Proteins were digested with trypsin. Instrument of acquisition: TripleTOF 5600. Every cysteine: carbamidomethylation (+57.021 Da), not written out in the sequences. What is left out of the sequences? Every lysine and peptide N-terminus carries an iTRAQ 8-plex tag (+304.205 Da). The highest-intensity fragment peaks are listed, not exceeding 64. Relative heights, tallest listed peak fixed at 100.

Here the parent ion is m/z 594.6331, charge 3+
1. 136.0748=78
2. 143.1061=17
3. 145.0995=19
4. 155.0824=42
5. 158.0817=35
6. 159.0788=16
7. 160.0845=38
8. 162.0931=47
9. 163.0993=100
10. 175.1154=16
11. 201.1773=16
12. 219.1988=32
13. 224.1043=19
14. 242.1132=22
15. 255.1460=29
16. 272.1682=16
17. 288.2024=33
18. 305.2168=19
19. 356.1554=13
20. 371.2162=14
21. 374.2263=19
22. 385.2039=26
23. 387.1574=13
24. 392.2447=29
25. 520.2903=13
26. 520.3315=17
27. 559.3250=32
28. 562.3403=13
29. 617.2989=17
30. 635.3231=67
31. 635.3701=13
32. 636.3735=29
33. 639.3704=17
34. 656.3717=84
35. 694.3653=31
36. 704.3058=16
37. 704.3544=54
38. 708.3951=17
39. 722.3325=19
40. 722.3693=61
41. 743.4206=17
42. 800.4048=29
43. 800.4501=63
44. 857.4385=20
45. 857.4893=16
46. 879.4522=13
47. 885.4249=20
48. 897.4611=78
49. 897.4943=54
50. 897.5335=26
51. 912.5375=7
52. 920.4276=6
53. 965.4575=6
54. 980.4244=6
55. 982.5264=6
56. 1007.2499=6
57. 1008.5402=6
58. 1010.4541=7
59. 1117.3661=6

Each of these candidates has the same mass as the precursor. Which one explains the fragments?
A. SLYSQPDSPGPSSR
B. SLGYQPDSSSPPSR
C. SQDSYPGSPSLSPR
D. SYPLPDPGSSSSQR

Option C: SQDSYPGSPSLSPR.

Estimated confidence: 0.99
Ion assignments: 136.0748 -> imm Y, 224.1043 -> int PGS-H2O, 242.1132 -> int PGS, 255.1460 -> y2-NH3, 272.1682 -> y2, 392.2447 -> b1, 559.3250 -> y5, 635.3231 -> b3, 656.3717 -> y6, 694.3653 -> a4, 704.3544 -> b4-H2O, 722.3693 -> b4, 879.4522 -> y9-H2O, 885.4249 -> b5, 897.4943 -> y9, 965.4575 -> b6-NH3